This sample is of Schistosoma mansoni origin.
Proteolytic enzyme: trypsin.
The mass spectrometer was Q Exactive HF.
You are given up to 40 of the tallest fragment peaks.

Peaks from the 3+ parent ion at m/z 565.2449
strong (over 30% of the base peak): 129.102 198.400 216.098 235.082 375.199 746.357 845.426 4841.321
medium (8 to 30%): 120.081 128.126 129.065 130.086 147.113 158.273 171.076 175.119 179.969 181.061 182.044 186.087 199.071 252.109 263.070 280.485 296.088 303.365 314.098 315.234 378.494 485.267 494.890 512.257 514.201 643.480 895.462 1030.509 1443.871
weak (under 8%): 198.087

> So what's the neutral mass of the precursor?
1692.713 Da, the result of (m/z minus 1.00728) times 3.

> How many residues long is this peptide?
15 residues in total.

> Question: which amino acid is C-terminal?
That is lysine (K).

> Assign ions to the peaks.
y1 = 147.11; y3 = 375.20; y4 = 512.26; y6 = 746.36; y7 = 845.43; y9 = 1030.51; b2 = 216.10; y1-H2O = 129.10; y1-NH3 = 130.09; b2-H2O = 198.09; b2-NH3 = 199.07; b3-NH3 = 314.10; immonium F = 120.08

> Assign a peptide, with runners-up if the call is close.
TNDM(ox)DAGQVSFHNNK (very strong)